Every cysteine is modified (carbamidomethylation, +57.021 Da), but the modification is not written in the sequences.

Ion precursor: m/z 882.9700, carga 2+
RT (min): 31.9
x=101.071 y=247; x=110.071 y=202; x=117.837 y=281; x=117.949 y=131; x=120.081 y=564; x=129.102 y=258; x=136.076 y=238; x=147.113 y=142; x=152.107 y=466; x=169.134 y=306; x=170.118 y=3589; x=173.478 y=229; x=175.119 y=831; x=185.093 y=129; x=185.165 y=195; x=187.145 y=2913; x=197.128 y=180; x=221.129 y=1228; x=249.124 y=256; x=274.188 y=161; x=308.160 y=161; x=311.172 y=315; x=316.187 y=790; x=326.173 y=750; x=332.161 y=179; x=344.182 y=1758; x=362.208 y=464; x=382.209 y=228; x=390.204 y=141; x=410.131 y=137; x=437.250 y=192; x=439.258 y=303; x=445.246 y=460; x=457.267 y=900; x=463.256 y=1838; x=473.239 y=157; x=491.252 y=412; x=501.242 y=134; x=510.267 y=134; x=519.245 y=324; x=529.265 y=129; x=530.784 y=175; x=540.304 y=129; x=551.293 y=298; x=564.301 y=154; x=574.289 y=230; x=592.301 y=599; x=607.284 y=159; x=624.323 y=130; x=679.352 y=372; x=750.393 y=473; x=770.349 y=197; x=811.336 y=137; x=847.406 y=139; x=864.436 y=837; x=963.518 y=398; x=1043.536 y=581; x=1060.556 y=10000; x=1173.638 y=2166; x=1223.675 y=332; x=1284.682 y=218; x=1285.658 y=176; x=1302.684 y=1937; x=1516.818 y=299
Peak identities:
mz,ion
101.071,immonium Q
120.081,immonium F
136.076,immonium Y
169.134,int(PV-CO)
175.119,y1
197.128,int(PV)
221.129,a2
249.124,b2
274.188,y2
311.172,int(PVN)
316.187,int(K[hydroxyisobutyryl]E-CO)
326.173,int(K[hydroxyisobutyryl]E-H2O)
344.182,int(K[hydroxyisobutyryl]E)
362.208,int(FK[hydroxyisobutyryl])
382.209,int(PVNA)
437.250,y3
439.258,int(ELPV)
445.246,b3-H2O
457.267,int(K[hydroxyisobutyryl]EL)
463.256,b3
473.239,int(FK[hydroxyisobutyryl]E-H2O)
491.252,int(FK[hydroxyisobutyryl]E)
510.267,int(PVNAQ)
530.784,y9++
551.293,y4
564.301,a4
574.289,b4-H2O
592.301,b4
679.352,y5
750.393,y6
847.406,y7-NH3
864.436,y7
1043.536,y9-NH3
1060.556,y9
1173.638,y10
1284.682,y11-H2O
1285.658,y11-NH3
1302.684,y11
1516.818,y12
Sequence: TFK[hydroxyisobutyryl]ELPVNAQNYVR
Reliability: 90%
Modifications: hydroxyisobutyrylation on K3 | Chemical formula: C80H125N21O24 | Monoisotopic mass: 1763.9206 Da | Error: +2.7 ppm | Share of listed intensity explained: 74% | Bonds covered: 11 of 13 | From protein: Adenylosuccinate synthetase isozyme 2 (Adss2, P46664) | Position in protein: 417-430 | Protein's organism: Mus musculus

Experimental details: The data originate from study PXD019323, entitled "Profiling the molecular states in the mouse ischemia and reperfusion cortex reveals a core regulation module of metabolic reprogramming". This sample is of Mus musculus origin. The digest was prepared with trypsin. MS/MS on Q Exactive Plus, fragmentation by HCD.